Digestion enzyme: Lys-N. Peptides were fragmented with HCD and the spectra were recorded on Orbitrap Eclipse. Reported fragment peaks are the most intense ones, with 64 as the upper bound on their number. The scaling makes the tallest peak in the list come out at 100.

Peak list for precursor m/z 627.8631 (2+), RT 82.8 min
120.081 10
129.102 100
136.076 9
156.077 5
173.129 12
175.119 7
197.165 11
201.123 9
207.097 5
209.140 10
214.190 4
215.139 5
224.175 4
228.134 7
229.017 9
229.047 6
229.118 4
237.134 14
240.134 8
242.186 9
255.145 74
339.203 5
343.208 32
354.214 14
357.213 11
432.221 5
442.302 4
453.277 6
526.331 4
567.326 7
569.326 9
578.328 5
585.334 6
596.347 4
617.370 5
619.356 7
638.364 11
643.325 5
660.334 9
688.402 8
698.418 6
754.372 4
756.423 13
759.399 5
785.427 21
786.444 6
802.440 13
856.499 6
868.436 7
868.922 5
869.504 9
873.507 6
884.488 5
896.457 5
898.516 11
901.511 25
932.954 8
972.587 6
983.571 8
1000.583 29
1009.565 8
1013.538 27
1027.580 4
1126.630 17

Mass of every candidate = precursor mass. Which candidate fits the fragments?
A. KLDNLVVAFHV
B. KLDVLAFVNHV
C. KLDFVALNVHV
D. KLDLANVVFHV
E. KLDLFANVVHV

E - KLDLFANVVHV.

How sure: confident, 99%
Fragment annotation: y2+ +HV at 255.145; y3+ +V at 354.214; y4+ +V at 453.277; y5+ +N at 567.326; y6+ +A at 638.364; y7+ +F at 785.427; y8+ +L at 898.516; y9+ +D at 1013.538; y10+ +L at 1126.630; b2+ +KL at 242.186; b3+ +D at 357.213; b5+ +LF at 617.370; b6+ +A at 688.402; b7+ +N at 802.440; b8+ +V at 901.511; b9+ +V at 1000.583; b10++ +H at 569.326; y2-H2O+ at 237.134; b2-H2O+ at 224.175; b3-H2O+ at 339.203; b8-NH3+ at 884.488; b9-NH3+ at 983.571; a2+ at 214.190; a9+ at 972.587; precursor-NH3++ at 619.356; internal-LD-CO at 201.123; internal-LD at 229.118; internal-FANV at 432.221; immonium F at 120.081